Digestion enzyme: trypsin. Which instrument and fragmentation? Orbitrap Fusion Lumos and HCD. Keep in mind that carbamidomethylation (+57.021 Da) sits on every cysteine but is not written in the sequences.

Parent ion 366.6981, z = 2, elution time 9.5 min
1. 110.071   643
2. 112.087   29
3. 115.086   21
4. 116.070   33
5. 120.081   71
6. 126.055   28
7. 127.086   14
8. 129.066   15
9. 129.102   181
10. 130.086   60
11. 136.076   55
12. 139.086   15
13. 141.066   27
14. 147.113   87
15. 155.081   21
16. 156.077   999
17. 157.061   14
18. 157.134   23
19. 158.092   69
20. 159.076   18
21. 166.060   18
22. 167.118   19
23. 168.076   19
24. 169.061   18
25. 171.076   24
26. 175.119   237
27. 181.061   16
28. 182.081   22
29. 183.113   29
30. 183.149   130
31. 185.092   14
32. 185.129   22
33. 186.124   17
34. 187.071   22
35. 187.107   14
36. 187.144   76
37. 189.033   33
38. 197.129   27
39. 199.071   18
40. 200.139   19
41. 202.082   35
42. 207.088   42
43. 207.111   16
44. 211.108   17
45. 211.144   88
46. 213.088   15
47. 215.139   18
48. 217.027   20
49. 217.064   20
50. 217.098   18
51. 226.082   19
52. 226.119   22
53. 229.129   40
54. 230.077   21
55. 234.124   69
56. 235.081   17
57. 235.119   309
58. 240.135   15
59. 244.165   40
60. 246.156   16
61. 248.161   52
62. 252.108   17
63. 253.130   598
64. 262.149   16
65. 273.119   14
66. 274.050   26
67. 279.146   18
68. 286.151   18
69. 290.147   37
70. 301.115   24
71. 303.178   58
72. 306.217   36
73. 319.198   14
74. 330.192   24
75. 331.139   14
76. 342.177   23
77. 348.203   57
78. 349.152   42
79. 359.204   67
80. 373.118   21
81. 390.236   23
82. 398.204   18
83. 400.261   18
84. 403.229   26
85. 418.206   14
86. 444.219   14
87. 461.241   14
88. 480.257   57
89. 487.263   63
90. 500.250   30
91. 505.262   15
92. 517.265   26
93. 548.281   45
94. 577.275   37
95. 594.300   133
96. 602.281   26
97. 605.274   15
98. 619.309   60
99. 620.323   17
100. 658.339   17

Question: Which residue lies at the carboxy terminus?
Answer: Lysine, symbol K.

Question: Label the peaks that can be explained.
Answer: {"y1 +K": 147.113, "y2 +T": 248.161, "y3 +A": 319.198, "y4 +A": 390.236, "y5 +D": 505.262, "y6 +N": 619.309, "y1-H2O": 129.102, "y1-NH3": 130.086, "y4-NH3^2+": 187.107, "y6-NH3": 602.281, "b2-NH3": 211.108, "a2": 200.139}

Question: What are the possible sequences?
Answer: LNDAATK
Confidence in the match: high

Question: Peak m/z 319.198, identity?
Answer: m/z 319.198 is y3: the last 3 residues (ATK), charge 1+.

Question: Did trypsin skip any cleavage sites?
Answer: The peptide contains none.

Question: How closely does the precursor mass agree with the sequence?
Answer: The error is +0.4 ppm relative to the theoretical m/z of 366.6980.